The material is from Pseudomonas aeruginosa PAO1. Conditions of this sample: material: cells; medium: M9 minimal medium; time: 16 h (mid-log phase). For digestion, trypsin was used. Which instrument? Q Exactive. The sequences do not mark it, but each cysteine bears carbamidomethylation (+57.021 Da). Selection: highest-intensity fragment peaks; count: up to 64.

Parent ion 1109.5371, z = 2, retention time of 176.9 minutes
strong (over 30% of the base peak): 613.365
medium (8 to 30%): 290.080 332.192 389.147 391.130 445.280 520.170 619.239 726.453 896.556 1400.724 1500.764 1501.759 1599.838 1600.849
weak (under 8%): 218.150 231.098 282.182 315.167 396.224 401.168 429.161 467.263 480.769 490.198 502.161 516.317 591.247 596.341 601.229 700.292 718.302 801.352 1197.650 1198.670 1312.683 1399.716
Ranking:
  TECEVVTSDWDGIIPALNAK 99%
Modifications: only the fixed ones | Chemical formula: C96H152N24O34S | Calculated mass: 2217.0623 Da | Explained intensity: 94% | Protein: Amino acid (Lysine/arginine/ornithine/histidine/octopine) ABC transporter periplasmic binding protein (PA5153, Q9HU31) | Neutral mass: 2217.060 Da | Order not fixed by the main ion series: T1-E2, W10-D11, G12-I13, A19-K20
Assignments: y2 (218.150), b2 (231.098), internal IPA (282.182), internal EC (290.080), y3-NH3 (315.167), y3 (332.192), internal CEV (389.147), b3 (391.130), internal PALN (396.224), y4 (445.280), internal PALNA (467.263), b4-H2O (502.161), y5 (516.317), b4 (520.170), a5 (591.247), y6-NH3 (596.341), b5-H2O (601.229), y6 (613.365), b5 (619.239), b6-H2O (700.292), b6 (718.302), y7 (726.453), b7-H2O (801.352), y9 (896.556), y11 (1197.650), y12 (1312.683), y13 (1399.716), y14 (1500.764), y14 isotope (1501.759), y15 (1599.838), y15 isotope (1600.849)